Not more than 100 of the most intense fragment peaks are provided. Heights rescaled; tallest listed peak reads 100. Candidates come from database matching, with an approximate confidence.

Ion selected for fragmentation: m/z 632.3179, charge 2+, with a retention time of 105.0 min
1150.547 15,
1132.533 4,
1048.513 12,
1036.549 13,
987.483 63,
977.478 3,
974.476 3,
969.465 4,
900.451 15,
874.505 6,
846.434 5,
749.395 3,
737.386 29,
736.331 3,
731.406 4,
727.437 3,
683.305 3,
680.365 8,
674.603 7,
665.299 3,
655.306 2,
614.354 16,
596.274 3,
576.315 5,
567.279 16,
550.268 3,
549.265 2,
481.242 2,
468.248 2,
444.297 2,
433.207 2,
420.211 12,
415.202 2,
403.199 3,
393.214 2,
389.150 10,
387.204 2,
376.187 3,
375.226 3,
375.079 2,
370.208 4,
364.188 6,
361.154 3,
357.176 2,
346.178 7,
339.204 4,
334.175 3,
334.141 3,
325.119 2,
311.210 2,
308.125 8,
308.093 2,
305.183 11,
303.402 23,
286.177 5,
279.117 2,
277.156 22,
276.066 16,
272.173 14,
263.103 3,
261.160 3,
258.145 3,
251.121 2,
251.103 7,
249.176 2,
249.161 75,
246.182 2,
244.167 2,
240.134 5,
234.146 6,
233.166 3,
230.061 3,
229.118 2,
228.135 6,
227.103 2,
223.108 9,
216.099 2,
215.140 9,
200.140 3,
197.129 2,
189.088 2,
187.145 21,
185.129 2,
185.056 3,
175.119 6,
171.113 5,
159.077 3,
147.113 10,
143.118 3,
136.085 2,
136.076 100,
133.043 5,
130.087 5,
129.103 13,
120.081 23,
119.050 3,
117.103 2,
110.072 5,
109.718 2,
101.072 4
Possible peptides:
1) IYSYGLFDASK	99%
Mods: none | Formula: C60H86N12O18 | Precursor mass error: +2.3 ppm | Bond coverage: 10 of 10 | Source protein: Presequence protease, mitochondrial (CG3107, Q9V9E3) | Protein positions: 289-299 | Organism: Drosophila melanogaster | Measured neutral mass: 1262.621 Da | Order taken from the database: none
Fragment matches:
136.076,imm Y
249.161,a2
987.483,y9
737.386,y7
120.081,imm F
277.156,b2
567.279,y5
900.451,y8
1150.547,y10
129.103,y1-H2O
420.211,y4
305.183,y3
147.113,y1
223.108,internal-YS-CO
308.125,internal-SYG
680.365,y6
346.178,b3-H2O
251.103,internal-YS
364.188,b3
234.146,y2
130.087,y1-NH3
171.113,internal-GL
969.465,y9-H2O
1132.533,y10-H2O
334.141,internal-FDA
376.187,internal-LFD
159.077,internal-AS
143.118,internal-GL-CO
334.175,internal-YGL
261.160,internal-LF
233.166,internal-LF-CO
263.103,internal-FD
433.207,internal-GLFD
549.265,y5-H2O

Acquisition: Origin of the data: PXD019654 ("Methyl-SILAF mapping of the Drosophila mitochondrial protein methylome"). The sample was sourced from Drosophila melanogaster. The proteins were cleaved with trypsin. Fragmentation type: HCD.